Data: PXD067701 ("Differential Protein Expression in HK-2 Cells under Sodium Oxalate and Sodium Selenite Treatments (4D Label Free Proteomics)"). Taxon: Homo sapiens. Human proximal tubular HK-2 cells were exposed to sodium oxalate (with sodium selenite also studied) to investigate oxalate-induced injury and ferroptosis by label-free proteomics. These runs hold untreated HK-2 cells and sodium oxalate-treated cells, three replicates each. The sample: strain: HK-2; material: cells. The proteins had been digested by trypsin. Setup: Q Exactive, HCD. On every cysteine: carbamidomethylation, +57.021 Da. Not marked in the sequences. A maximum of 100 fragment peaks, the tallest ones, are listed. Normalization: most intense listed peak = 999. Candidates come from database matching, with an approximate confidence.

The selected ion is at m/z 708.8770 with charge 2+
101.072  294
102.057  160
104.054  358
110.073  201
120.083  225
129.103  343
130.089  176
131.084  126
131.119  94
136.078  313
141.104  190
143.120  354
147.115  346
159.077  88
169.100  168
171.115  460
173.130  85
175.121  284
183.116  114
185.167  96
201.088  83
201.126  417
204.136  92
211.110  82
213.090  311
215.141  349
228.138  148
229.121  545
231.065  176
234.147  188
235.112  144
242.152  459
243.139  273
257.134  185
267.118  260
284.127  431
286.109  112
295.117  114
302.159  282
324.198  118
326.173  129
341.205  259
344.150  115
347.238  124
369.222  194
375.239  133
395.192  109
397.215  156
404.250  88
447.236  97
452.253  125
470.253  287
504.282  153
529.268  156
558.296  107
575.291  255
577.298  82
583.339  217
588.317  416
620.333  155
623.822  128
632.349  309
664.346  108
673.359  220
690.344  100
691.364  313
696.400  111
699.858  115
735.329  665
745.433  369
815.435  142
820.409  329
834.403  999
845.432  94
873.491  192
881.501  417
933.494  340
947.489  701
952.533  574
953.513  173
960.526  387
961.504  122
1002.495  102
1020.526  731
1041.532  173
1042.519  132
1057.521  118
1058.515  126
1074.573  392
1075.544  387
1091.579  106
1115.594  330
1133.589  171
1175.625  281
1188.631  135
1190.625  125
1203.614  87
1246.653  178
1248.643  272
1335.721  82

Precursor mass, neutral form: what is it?
1415.739 Da, calculated as (m/z − 1.00728) × 2.

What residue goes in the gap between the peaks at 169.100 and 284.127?
Gap: 115.027 | Match: aspartate (D) | Residue mass: 115.027

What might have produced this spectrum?
APDLSLEASEGSIK
Posterior probability: 99%

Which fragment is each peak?
147.12 (y1 +K), 347.24 (y3 +SI), 404.25 (y4 +G), 620.33 (y6 +SE), 691.36 (y7 +A), 820.41 (y8 +E), 933.49 (y9 +L), 1020.53 (y10 +S), 1133.59 (y11 +L), 1248.64 (y12 +D), 673.36 (y13^2+ +P), 169.10 (b2 +AP), 284.13 (b3 +D), 397.22 (b4 +L), 129.10 (y1-H2O), 130.09 (y1-NH3), 1002.50 (y10-H2O), 1115.59 (y11-H2O), 558.30 (y11-H2O^2+), 664.35 (y13-H2O^2+), 141.10 (a2), 699.86 (p-H2O^2+), 326.17 (int. PDL), 102.06 (E immonium)